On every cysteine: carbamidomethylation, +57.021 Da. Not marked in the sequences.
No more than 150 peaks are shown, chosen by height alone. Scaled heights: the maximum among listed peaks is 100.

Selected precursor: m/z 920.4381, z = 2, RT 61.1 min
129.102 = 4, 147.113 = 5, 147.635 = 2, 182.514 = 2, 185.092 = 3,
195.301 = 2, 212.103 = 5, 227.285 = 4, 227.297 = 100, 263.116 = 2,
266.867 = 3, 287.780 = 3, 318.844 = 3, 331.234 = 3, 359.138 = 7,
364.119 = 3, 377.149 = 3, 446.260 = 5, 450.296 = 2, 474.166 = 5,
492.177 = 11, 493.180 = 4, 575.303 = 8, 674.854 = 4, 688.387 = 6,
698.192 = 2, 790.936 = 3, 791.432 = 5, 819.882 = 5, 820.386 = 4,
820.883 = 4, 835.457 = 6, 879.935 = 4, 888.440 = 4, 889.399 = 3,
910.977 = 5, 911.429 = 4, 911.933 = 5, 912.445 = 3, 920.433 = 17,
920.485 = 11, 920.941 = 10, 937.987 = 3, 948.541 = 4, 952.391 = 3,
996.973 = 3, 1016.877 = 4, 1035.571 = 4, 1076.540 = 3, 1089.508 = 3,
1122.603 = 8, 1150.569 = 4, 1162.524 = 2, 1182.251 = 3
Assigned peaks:
mz,ion
129.102,y1-H2O
147.113,y1
212.103,b3-H2O
331.234,y3
359.138,b4-H2O
364.119,internal-TM(ox)D
377.149,b4
446.260,y4
474.166,b5-H2O
492.177,b5
493.180,b5 iso1
575.303,y5
674.854,y12^2+
688.387,y6
835.457,y7
888.440,precursor-CH4SO^2+
911.429,precursor-H2O^2+
911.933,precursor-H2O^2+ iso1
920.433,precursor^2+
920.941,precursor^2+ iso1
948.541,y8
1035.571,y9
1122.603,y10
Peptide call: AGTM(ox)DPESSIFIEDAIK
Confidence: 99%
Mods: oxidation on M4 | Molecular formula: C79H126N18O30S | Backbone bonds with an ion: 11 of 16 | Protein: Apolipoprotein L1 (APOL1, O14791)

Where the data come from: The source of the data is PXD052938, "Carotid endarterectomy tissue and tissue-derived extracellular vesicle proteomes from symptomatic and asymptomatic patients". The specimen is from Homo sapiens. The digesting enzyme was trypsin. These are HCD spectra acquired on Orbitrap Exploris 480.